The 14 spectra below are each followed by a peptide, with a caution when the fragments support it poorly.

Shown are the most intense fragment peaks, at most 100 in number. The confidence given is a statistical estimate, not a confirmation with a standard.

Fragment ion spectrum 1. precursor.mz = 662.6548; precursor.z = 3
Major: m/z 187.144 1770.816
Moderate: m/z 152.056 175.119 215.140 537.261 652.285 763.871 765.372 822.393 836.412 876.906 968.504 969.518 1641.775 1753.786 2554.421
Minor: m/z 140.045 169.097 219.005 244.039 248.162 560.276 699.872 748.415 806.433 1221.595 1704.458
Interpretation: TLEDEERYIALDSSSTR picked at isotope +1
Certainty: 99%
Precursor neutral mass: 1984.943 Da (M+1 peak)
Marked peaks:
  175.12 y1
  187.14 a2
  215.14 b2
  537.26 y5
  652.29 y6
  763.87 y13++
  765.37 y7
  836.41 y8
  876.91 y15-H2O++
  1641.78 y14
  1753.79 y15-NH3
  1770.82 y15

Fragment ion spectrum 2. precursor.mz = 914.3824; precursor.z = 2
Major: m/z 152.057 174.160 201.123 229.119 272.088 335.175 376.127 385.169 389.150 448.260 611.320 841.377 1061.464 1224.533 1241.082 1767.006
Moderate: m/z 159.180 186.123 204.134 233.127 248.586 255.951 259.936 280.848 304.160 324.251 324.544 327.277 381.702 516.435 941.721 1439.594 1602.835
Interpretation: DLC[Carbamidomethyl]SQYGYN[Deamidated]DYLMGK
Certainty: 95%
Precursor neutral mass: 1826.750 Da
Marked peaks:
  186.12 y2-H2O
  201.12 a2
  204.13 y2
  229.12 b2
  335.18 y3
  376.13 int C[Carbamidomethyl]SQ
  389.15 b3
  448.26 y4
  611.32 y5
  841.38 y7
  1061.46 y9
  1224.53 y10

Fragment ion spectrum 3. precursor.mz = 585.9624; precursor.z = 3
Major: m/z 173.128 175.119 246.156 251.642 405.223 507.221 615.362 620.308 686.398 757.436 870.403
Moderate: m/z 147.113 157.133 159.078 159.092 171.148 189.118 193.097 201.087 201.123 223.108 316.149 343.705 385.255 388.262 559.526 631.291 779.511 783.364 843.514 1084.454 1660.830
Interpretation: HIGPPLAAESYLNMDK
Certainty: 99%
Precursor neutral mass: 1754.865 Da
Marked peaks:
  147.11 y1
  201.09 int AE
  251.64 b5++
  343.71 b7++
  405.22 b4
  507.22 y4
  615.36 b6
  620.31 y5
  686.40 b7
  757.44 b8
  783.36 y6
  870.40 y7

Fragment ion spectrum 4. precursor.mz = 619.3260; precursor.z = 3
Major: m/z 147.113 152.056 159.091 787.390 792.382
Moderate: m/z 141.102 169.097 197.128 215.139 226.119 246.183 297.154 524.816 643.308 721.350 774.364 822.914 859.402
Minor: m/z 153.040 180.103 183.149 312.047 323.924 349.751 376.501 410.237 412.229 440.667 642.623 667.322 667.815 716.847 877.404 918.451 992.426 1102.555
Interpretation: IPAGAITEGQEHEIYVK picked at isotope +1
Certainty: 90%
Precursor neutral mass: 1854.956 Da (M+1 peak)
Marked peaks:
  147.11 y1
  183.15 a2
  226.12 int PAG
  246.18 y2
  297.15 int PAGA
  410.24 b5
  667.32 b13++
  787.39 y14++
  822.91 y15++
  1102.56 y9

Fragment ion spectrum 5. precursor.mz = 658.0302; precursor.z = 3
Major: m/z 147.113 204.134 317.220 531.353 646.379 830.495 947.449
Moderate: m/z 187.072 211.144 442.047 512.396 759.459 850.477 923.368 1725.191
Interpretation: QSHLILTGYEALN[Deamidated]TLLGK
Certainty: 90%
Precursor neutral mass: 1971.069 Da
Marked peaks:
  147.11 y1
  204.13 y2
  317.22 y3
  531.35 y5
  646.38 y6
  759.46 y7
  830.50 y8
  850.48 b8

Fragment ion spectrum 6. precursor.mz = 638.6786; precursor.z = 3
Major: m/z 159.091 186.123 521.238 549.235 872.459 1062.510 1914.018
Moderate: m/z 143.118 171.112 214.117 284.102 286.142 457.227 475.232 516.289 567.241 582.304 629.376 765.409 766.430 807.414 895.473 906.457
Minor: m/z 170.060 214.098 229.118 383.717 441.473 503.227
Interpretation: GLDVDH[Carbamidomethyl]LVIEHINVQR
Certainty: 70%
Precursor neutral mass: 1913.014 Da
Marked peaks:
  143.12 a2
  171.11 b2
  286.14 b3
  383.72 y6++
  516.29 y4
  629.38 y5
  765.41 y12++
  766.43 y6
  807.41 b7
  872.46 y14++
  895.47 y7
  906.46 b8
  1914.02 precursor

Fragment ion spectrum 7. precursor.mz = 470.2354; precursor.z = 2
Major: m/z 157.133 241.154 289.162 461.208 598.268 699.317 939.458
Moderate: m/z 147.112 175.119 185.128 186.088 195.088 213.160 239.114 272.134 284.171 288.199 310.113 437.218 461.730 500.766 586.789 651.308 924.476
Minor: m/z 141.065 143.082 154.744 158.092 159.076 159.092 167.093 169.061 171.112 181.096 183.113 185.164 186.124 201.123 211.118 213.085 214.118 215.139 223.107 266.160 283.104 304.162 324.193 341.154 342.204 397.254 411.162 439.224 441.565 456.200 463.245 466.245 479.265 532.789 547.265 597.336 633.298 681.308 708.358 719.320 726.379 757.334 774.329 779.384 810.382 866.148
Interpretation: [Formyl]-LVTHGDNR
Certainty: 85%
Precursor neutral mass: 938.456 Da
Marked peaks:
  158.09 y1-NH3
  167.09 int HG-CO
  175.12 y1
  183.11 int VT-H2O
  195.09 int HG
  201.12 int VT
  211.12 int TH-CO
  213.16 a2
  239.11 int TH
  241.15 b2
  272.13 y2-NH3
  289.16 y2
  310.11 int HGD
  324.19 b3-H2O
  341.15 y6-H2O++
  342.20 b3
  411.16 int THGD
  461.21 y4
  479.27 b4
  598.27 y5
  633.30 b6-H2O
  651.31 b6
  681.31 y6-H2O
  699.32 y6
  939.46 precursor

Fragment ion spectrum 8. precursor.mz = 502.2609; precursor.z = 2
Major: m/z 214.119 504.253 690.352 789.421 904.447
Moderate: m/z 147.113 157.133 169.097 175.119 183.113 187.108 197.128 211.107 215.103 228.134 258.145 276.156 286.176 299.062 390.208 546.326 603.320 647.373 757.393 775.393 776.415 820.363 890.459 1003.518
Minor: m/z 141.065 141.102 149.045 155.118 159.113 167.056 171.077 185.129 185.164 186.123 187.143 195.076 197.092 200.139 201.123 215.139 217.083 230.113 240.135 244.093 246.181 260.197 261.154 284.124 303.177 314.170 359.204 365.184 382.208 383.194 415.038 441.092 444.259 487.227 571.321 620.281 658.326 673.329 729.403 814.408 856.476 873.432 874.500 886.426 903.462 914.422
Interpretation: VN[Deamidated]VSVNSGAR
Certainty: 98%
Precursor neutral mass: 1002.507 Da
Marked peaks:
  175.12 y1
  186.12 int VN-CO
  187.11 a2
  197.09 b2-H2O
  214.12 int VN
  215.10 b2
  286.18 a3
  303.18 y3
  314.17 b3
  383.19 b4-H2O
  390.21 y4
  487.23 y5-NH3
  504.25 y5
  603.32 y6
  673.33 y7-NH3
  690.35 y7
  789.42 y8
  904.45 y9
  1003.52 precursor

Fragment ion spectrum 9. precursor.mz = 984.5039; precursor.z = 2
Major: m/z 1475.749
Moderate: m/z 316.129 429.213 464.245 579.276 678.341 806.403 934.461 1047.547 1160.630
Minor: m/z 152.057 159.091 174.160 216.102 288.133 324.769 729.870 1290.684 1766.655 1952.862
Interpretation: LFTMIEWIKEMIEQ[Deamidated]R
Certainty: 35%
Precursor neutral mass: 1966.993 Da
Marked peaks:
  159.09 imm(W)
  288.13 int EW-CO
  316.13 int EW
  429.21 int IEW
  729.87 y11-NH3++
  934.46 y7
  1047.55 y8
  1475.75 y11

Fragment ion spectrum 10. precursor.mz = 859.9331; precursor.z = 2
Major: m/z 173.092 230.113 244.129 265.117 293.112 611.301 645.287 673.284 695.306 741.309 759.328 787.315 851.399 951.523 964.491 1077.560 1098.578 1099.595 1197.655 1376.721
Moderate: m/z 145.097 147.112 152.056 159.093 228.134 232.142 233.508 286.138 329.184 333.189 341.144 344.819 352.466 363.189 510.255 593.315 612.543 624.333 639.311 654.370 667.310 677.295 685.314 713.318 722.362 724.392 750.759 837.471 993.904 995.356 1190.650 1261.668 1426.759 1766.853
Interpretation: YETQVFNILTFSEK
Certainty: 99%
Precursor neutral mass: 1717.852 Da
Marked peaks:
  147.11 y1
  265.12 a2
  293.11 b2
  329.18 int TQV
  363.19 y3
  510.26 y4
  611.30 y5
  724.39 y6
  837.47 y7
  951.52 y8
  1098.58 y9
  1197.66 y10
  1426.76 y12

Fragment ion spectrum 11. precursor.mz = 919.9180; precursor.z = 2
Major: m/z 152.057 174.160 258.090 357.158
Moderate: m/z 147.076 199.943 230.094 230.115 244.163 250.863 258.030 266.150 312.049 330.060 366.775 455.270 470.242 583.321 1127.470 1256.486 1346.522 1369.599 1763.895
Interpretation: PC[Carbamidomethyl]VILEGAAFESDGDMK
Certainty: 90%
Precursor neutral mass: 1837.821 Da
Marked peaks:
  230.09 a2
  258.09 b2
  357.16 b3
  470.24 b4
  583.32 b5
  1127.47 y11
  1256.49 y12
  1369.60 y13

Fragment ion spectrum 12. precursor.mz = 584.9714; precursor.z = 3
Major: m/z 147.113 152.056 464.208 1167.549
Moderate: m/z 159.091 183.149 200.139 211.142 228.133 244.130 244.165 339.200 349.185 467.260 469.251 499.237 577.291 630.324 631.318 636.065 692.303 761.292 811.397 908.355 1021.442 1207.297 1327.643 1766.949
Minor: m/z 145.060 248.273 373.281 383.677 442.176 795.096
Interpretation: PIQQYYTC[Carbamidomethyl]IVDKPK
Certainty: 99%
Precursor neutral mass: 1751.892 Da
Marked peaks:
  147.11 y1
  183.15 a2
  211.14 b2
  244.13 int DK
  244.17 y2
  339.20 b3
  467.26 b4
  630.32 b5
  1167.55 b9

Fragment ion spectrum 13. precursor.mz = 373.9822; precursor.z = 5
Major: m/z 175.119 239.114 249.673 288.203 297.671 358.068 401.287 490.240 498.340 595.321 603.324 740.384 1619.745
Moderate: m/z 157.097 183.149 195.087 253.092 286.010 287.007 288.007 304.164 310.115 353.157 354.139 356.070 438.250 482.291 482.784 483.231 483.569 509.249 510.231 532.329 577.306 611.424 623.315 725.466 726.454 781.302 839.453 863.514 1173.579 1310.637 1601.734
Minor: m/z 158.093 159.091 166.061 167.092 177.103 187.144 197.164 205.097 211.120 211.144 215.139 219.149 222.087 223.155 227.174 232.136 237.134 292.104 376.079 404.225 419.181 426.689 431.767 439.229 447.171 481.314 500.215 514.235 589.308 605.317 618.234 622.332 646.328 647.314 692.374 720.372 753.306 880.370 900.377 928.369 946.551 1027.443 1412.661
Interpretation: VFGDHHGNYVHLWER
Certainty: 99%
Precursor neutral mass: 1864.875 Da
Marked peaks:
  158.09 y1-NH3
  159.09 imm(W)
  175.12 y1
  219.15 a2
  304.16 b3
  310.12 int GDH
  447.17 int GDHH
  490.24 y3
  603.32 y4
  647.31 y10-NH3++
  740.38 y5
  839.45 y6
  1027.44 b9
  1173.58 y9
  1310.64 y10
  1601.73 y13-H2O
  1619.75 y13

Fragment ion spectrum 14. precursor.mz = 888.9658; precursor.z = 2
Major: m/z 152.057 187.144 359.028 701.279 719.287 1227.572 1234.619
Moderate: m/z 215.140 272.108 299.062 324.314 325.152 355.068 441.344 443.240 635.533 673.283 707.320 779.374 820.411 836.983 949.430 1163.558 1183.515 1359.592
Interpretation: TLLDVATLELSQAC[Carbamidomethyl]NK picked at isotope +1
Certainty: 90%
Precursor neutral mass: 1775.917 Da (M+1 peak)
Marked peaks:
  187.14 a2
  215.14 b2
  707.32 y6
  820.41 y7
  949.43 y8
  1163.56 y10
  1234.62 y11

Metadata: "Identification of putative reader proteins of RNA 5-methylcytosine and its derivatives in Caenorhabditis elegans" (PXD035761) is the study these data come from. In terms of species, the sample is from Caenorhabditis elegans. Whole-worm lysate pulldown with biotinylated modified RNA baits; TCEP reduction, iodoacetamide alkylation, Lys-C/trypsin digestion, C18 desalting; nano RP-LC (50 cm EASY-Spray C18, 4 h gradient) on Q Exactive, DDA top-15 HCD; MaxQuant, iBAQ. Protein cleavage by trypsin. Instrument of acquisition: Q Exactive. Note that fragments of known charge are reported as if singly charged.